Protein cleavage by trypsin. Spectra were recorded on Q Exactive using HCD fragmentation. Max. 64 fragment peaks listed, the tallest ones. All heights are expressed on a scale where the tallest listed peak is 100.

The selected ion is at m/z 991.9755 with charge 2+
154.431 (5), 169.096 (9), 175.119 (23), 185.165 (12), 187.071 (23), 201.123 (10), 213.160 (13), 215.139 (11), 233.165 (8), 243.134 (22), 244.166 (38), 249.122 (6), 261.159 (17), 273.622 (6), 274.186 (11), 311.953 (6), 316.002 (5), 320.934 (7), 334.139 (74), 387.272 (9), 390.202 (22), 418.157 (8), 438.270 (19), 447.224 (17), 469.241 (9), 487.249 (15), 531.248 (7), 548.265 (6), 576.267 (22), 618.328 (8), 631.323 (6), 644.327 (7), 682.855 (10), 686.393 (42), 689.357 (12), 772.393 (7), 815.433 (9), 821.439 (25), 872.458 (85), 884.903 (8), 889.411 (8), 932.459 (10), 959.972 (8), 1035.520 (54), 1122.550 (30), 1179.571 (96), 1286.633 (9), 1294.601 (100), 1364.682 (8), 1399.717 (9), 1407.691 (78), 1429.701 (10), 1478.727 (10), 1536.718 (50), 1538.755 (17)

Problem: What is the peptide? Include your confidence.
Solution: GEFLELDGSYGEGGGQIVR
Confidence in the match: very strong, 99%

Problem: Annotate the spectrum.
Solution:
175.119  y1
185.165  int(IV-CO)
187.071  b2
213.160  int(IV)
215.139  int(LE-CO)
233.165  int(FL-CO)
243.134  int(LE)
261.159  int(FL)
274.186  y2
334.139  b3
387.272  y3
390.202  int(EFL)
447.224  b4
576.267  b5
686.393  y7
689.357  b6
815.433  y8
872.458  y9
1035.520  y10
1122.550  y11
1179.571  y12
1294.601  y13
1407.691  y14
1536.718  y15

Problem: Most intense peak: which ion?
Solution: Ion: y13. m/z: 1294.601. Corresponds to the last 13 residues (DGSYGEGGGQIVR), charge 1+.

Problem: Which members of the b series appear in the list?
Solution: b2, b3, b4, b5 and b6.